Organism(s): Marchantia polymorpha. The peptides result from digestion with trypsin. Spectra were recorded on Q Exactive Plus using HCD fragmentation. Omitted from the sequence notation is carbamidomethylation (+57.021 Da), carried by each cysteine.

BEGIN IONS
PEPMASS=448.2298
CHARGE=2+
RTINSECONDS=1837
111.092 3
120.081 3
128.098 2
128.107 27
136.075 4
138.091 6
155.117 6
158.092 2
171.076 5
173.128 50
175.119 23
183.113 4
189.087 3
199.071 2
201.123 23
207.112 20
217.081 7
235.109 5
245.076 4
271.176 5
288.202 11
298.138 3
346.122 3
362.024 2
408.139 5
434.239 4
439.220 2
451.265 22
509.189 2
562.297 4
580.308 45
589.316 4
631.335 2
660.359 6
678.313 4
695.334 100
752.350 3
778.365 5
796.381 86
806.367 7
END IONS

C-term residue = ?
It is arginine (R).

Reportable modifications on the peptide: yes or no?
None.

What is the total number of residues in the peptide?
The peptide has 7 residues.

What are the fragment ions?
175.119 [y1+], 288.202 [y2+], 451.265 [y3+], 580.308 [y4+], 695.334 [y5+], 796.381 [y6+], 201.123 [b2+], 158.092 [y1-NH3+], 271.176 [y2-NH3+], 434.239 [y3-NH3+], 562.297 [y4-H2O+], 678.313 [y5-NH3+], 778.365 [y6-H2O+], 183.113 [b2-H2O+], 298.138 [b3-H2O+], 173.128 [a2+], 439.220 [precursor-H2O++], 189.087 [internal-TD-CO], 199.071 [internal-TD-H2O], 217.081 [internal-TD], 245.076 [internal-DE], 346.122 [internal-TDE], 408.139 [internal-DEY], 509.189 [internal-TDEY], 136.075 [immonium Y]

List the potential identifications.
VTDEYIR
Probability correct: 99%

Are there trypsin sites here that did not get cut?
None.

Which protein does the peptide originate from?
Uncharacterized protein (AXG93_3468s1000, A0A176WIN3), residues 361 to 367 (shared; other genes: 1).

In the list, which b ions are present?
b2.

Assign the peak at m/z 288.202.
m/z 288.202 represents y2+, namely the last 2 residues (IR), charge 1+.